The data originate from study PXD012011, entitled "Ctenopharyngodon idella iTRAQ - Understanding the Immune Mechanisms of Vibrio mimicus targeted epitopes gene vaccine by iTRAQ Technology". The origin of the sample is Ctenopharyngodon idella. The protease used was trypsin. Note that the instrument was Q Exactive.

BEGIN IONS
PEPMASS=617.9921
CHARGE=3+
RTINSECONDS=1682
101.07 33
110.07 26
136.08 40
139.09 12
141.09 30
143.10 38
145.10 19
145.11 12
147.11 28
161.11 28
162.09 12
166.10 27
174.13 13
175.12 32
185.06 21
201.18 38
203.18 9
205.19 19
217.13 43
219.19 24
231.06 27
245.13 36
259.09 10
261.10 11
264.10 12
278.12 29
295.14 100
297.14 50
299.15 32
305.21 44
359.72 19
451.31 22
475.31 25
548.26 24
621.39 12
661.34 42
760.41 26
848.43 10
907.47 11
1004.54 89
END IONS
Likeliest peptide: DDQGK[+304.2054]PFVLNC[+57.0215]VR
How sure: 99%
Other possibilities: none found
PTMs: an iTRAQ 8-plex tag on K5 and carbamidomethylation on C11; Chemical formula: C73[13C]7H130N23[15N]O24S; Theoretical neutral mass: 1850.9616 Da; Precursor mass error: -3.8 ppm; Source protein: Aspartate aminotransferase (GOT2, A0A7R5U4W7); Location: 18-30; Species: Ctenopharyngodon idella; Precursor neutral mass: 1850.954 Da; Order taken from the database: Q3-K5, N10-V12
Fragment ions:
immonium Q 101.07
y1 175.12
b2 231.06
y4 548.26
y5 661.34
y6 760.41
b5 848.43
y7 907.47
y8 1004.54